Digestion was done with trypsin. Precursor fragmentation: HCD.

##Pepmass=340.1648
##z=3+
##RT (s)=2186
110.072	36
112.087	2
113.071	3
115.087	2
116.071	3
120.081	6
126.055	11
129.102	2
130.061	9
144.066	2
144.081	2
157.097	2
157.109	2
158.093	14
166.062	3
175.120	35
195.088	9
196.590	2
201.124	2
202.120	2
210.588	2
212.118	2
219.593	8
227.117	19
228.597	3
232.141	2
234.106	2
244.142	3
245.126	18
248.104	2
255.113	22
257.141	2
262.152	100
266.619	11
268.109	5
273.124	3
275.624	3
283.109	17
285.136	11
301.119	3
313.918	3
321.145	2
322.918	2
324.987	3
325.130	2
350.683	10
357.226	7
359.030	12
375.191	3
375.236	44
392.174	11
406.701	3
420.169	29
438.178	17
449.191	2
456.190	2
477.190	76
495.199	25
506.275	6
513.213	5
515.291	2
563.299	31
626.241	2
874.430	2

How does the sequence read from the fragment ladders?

The neutral mass is 1017.473 Da for the 3+ precursor at m/z 340.1648.

We read the y series from the C-terminus, starting from water plus a proton (19.018):
y1 175.120: +156.102 = R
y2 262.152: +87.032 = S
y3 375.236: +113.084 = L/I
y4 506.275: +131.039 = M
y5 563.299: +57.024 = G
The whole peptide (MH+) lies 455.18 above the last y ion, matching an unread stretch

b series from the N-terminal end, starting value H+ (1.007):
b? 456.190: +455.183 = an unread stretch
b? 513.213: +57.023 = G

That gives {455.183}GMLSR; these steps do not settle the rest. Any L could be I.

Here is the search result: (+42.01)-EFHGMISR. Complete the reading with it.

455.183 Da is (+42.01)-EFH, whose residues add up to 455.180.
Total: 1017.470 Da calculated, 1017.473 Da from the precursor.

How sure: near certain
Peak labels: 110.07 is imm H, 112.09 is imm R-NH3, 120.08 is imm F, 144.07 is a1, 157.11 is y1-H2O, 158.09 is y1-NH3, 175.12 is y1, 195.09 is int HG, 201.12 is int IS, 219.59 is b3-H2O++, 228.60 is b3++, 244.14 is y2-H2O, 245.13 is y2-NH3, 248.10 is b4-H2O++, 257.14 is int FH-CO, 262.15 is y2, 285.14 is int FH, 301.12 is b2-H2O, 350.68 is y6++, 357.23 is y3-H2O, 375.24 is y3, 438.18 is b3-H2O, 456.19 is b3, 495.20 is b4-H2O, 506.28 is y4, 513.21 is b4, 563.30 is y5, 626.24 is b5-H2O